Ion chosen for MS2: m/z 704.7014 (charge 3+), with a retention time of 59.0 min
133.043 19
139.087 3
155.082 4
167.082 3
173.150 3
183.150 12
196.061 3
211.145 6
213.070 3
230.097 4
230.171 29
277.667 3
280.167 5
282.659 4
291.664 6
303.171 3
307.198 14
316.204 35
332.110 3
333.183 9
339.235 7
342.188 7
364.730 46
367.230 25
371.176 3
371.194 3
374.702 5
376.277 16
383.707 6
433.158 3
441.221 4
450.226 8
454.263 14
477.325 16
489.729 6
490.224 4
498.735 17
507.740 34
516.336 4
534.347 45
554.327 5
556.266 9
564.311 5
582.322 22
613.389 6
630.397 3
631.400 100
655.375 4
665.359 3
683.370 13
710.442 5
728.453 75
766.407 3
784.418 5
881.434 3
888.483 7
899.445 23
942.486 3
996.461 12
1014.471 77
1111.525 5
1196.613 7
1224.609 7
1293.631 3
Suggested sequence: [TMT6plex]-HSQTTDDPLC[Carbamidomethyl]PPGTK[TMT6plex] (0.99)
Calculated monoisotopic mass: 2111.0723 Da
Cleavages seen: 14 of 14
Source protein: Collagen alpha-1(IV) chain (Col4a1, P02463)
Observed mass: 2111.082 Da
Labelled peaks: 133.043 = C(cam) immonium | 155.082 = int(PG) | 183.150 = int(PL-CO) | 211.145 = int(PL) | 230.171 = intact tag | 282.659 = b3-H2O(2+) | 291.664 = b3(2+) | 307.198 = y4-H2O(2+) | 316.204 = y4(2+) | 332.110 = int(TDD) | 333.183 = b4-H2O(2+) | 339.235 = a1 | 342.188 = b4(2+) | 364.730 = y5(2+) | 367.230 = b1 | 371.176 = int(PLC[Carbamidomethyl]) | 376.277 = y1 | 383.707 = b5-H2O(2+) | 433.158 = int(TTDD) | 441.221 = b6-H2O(2+) | 450.226 = b6(2+) | 454.263 = b2 | 477.325 = y2 | 498.735 = b7-H2O(2+) | 507.740 = b7(2+) | 516.336 = y3-H2O | 534.347 = y3 | 554.327 = a3 | 556.266 = b8(2+) | 564.311 = b3-H2O | 582.322 = b3 | 613.389 = y4-H2O | 631.400 = y4 | 655.375 = a4 | 665.359 = b4-H2O | 683.370 = b4 | 710.442 = y5-H2O | 728.453 = y5 | 766.407 = b5-H2O | 784.418 = b5 | 881.434 = b6-H2O | 888.483 = y6 | 899.445 = b6 | 996.461 = b7-H2O | 1014.471 = b7 | 1111.525 = b8 | 1196.613 = y9-NH3 | 1224.609 = b9

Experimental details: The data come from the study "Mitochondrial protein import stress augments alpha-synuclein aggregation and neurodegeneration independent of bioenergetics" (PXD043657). Source species: Mus musculus. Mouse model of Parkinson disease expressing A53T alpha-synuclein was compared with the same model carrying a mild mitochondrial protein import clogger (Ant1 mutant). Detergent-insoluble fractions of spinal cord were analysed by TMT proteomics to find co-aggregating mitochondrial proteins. Recorded for this sample: material: spinal cord, Triton X-100 insoluble fraction; extract: 0.5% Triton X-100 insoluble fraction. Proteolytic enzyme: trypsin. The instrument in this experiment was Orbitrap Fusion Lumos.